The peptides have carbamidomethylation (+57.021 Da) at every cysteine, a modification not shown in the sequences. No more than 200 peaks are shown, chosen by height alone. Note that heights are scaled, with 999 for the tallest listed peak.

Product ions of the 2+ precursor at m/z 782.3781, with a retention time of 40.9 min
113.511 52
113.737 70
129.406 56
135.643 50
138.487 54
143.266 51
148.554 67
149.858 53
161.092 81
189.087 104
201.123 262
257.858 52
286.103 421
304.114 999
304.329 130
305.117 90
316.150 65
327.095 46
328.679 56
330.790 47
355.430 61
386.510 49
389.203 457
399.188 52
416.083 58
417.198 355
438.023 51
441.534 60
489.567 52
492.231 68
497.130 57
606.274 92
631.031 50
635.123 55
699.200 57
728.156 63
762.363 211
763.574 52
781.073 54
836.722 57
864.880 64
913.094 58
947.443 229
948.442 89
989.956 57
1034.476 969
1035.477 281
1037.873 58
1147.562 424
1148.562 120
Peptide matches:
1) TSDIISGQGVNSEEK (almost certain)
Modified residues: none
Monoisotopic mass: 1562.7424 Da
Error: -0.5 ppm
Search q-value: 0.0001
Measured neutral mass: 1562.742 Da
Order not shown by the fragments: T1-S2, G7-Q8, G9-V10, S12-K15
Peak labels: 304.114 (b3); 1034.476 (y10); 389.203 (a4); 1147.562 (y11); 286.103 (b3-H2O); 417.198 (b4); 1035.477 (y10 isotope); 201.123 (internal IS); 947.443 (y9); 762.363 (y7); 1148.562 (y11 isotope); 189.087 (b2); 606.274 (y5); 305.117 (b3 isotope); 948.442 (y9 isotope); 161.092 (a2); 492.231 (y4); 316.150 (internal SDI); 399.188 (b4-H2O)

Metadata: Protease used: trypsin. Acquisition instrument: Q Exactive.